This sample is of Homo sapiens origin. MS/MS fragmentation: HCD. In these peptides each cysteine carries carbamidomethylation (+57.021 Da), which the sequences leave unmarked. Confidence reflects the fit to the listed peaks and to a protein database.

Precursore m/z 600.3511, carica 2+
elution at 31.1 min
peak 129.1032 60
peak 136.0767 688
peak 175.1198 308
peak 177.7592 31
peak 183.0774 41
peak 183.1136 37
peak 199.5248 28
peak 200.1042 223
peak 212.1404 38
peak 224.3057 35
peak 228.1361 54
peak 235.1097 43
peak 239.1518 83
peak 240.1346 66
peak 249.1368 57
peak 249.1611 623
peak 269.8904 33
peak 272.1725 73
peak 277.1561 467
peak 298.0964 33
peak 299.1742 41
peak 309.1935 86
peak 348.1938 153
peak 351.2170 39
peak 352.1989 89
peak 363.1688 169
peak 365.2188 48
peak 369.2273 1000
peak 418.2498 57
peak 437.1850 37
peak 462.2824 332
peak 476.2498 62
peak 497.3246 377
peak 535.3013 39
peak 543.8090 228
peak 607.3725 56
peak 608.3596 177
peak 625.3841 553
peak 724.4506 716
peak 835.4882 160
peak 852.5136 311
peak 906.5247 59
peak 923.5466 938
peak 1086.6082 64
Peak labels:
mz,ion
175.1198,y1
272.1725,y2
369.2273,y3
497.3246,y4
625.3841,y5
724.4506,y6
852.5136,y7
923.5466,y8
462.2824,y8++
1086.6082,y9
543.8090,y9++
277.1561,b2
348.1938,b3
476.2498,b4
351.2170,y3-H2O
352.1989,y3-NH3
608.3596,y5-NH3
835.4882,y7-NH3
418.2498,y7-NH3++
906.5247,y8-NH3
535.3013,y9-NH3++
249.1611,a2
200.1042,internal AQ
228.1361,internal QV
235.1097,internal YA
299.1742,internal AQV
363.1688,internal YAQ
136.0767,immonium Y
Candidates: {"LYAQVQKPPR": "near certain"}
PTMs: none; Elemental formula: C55H90N16O14; Explained intensity: 91%; Bonds covered: 9 of 9; Protein: Cadherin-5 (CDH5, P33151); Residues: 684-693; Precursor neutral mass: 1198.688 Da; Order taken from the database: none